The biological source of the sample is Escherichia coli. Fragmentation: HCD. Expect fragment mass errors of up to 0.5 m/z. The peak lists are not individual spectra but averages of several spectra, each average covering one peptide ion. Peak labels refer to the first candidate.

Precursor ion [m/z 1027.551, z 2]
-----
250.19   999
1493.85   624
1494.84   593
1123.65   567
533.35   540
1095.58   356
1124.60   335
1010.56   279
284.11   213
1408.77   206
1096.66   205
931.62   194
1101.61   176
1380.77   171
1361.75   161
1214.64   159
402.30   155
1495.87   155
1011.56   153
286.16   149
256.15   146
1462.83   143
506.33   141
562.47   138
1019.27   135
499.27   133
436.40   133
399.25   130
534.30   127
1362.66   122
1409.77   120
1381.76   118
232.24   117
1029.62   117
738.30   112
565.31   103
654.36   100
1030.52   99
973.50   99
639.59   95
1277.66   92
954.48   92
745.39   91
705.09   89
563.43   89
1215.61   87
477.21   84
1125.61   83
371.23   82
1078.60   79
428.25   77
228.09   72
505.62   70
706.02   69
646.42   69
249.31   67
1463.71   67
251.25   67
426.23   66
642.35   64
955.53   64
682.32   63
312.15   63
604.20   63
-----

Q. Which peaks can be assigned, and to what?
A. b2 228.09 | b4 428.25 | b5 499.27 | b13++ 562.47 | y5 646.42 | b16++ 705.09 | b8 738.30 | y8 931.62 | b12 1010.56 | b12 13C 1011.56 | y10 1101.61 | b13 1123.65 | b13 13C 1124.60 | b15 1277.66 | a16 1380.77 | b16 1408.77 | b16 13C 1409.77

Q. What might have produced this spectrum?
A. RAEAAPAATGGGIPGML[Label:13C(6)]PWPK
Conf.: 0.99
Competing matches: none found

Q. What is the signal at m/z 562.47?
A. m/z 562.47 is labelled b13++, which refers to the first 13 residues (RAEAAPAATGGGI), charge 2+.

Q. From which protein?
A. Dihydrolipoyllysine-residue acetyltransferase component of pyruvate dehydrogenase complex (aceF, P06959), residues 371 to 391.

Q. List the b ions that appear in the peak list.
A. b2, b4, b5, b8, b12, b13, b15 and b16.